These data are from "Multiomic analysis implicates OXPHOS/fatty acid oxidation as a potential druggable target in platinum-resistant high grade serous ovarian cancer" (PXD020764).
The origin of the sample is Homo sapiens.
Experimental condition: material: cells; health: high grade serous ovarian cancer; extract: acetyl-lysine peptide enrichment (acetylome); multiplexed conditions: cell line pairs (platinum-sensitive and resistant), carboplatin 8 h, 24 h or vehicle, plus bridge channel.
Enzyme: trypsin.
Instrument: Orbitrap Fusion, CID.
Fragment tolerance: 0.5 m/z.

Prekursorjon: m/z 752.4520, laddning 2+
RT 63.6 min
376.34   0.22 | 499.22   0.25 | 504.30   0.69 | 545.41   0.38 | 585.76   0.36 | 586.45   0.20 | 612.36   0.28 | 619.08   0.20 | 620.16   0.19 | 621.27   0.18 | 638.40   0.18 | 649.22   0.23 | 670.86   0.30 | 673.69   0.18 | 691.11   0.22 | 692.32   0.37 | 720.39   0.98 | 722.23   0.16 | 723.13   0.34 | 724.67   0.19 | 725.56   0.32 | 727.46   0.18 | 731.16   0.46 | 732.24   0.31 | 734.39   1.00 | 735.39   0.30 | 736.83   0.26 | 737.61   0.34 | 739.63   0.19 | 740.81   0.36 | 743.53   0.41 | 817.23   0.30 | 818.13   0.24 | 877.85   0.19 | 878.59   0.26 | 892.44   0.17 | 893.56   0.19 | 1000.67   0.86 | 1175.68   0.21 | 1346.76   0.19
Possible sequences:
#1 [+229.1629]-VK[+42.0106]LLC[+57.0215]DQK[+229.1629]: 99%
Mods: a TMT 6/10/11-plex tag on the N-terminus, acetylation on K2, carbamidomethylation on C5 and a TMT 6/10/11-plex tag on K8 | Chemical formula: C61[13C]8H120N14[15N]2O18S | Calculated mass: 1502.8896 Da | Precursor mass error: -0.1 ppm | Cleavages seen: 7 of 7 | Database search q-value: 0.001 | Organism: Homo sapiens | Order not shown by the fragments: none
Identified fragments:
376.34   0.22 [y1] | 499.22   0.25 [b2] | 504.30   0.69 [y2] | 545.41   0.38 [none] | 585.76   0.36 [none] | 586.45   0.20 [none] | 612.36   0.28 [b3] | 619.08   0.20 [y3] | 620.16   0.19 [none] | 621.27   0.18 [none] | 638.40   0.18 [none] | 649.22   0.23 [none] | 670.86   0.30 [none] | 673.69   0.18 [none] | 691.11   0.22 [none] | 692.32   0.37 [none] | 720.39   0.98 [none] | 722.23   0.16 [none] | 723.13   0.34 [none] | 724.67   0.19 [none] | 725.56   0.32 [b4] | 727.46   0.18 [none] | 731.16   0.46 [none] | 732.24   0.31 [none] | 734.39   1.00 [none] | 735.39   0.30 [none] | 736.83   0.26 [none] | 737.61   0.34 [none] | 739.63   0.19 [none] | 740.81   0.36 [none] | 743.53   0.41 [precursor-H2O++] | 817.23   0.30 [none] | 818.13   0.24 [none] | 877.85   0.19 [none] | 878.59   0.26 [none] | 892.44   0.17 [y5] | 893.56   0.19 [none] | 1000.67   0.86 [b6] | 1175.68   0.21 [y7] | 1346.76   0.19 [none]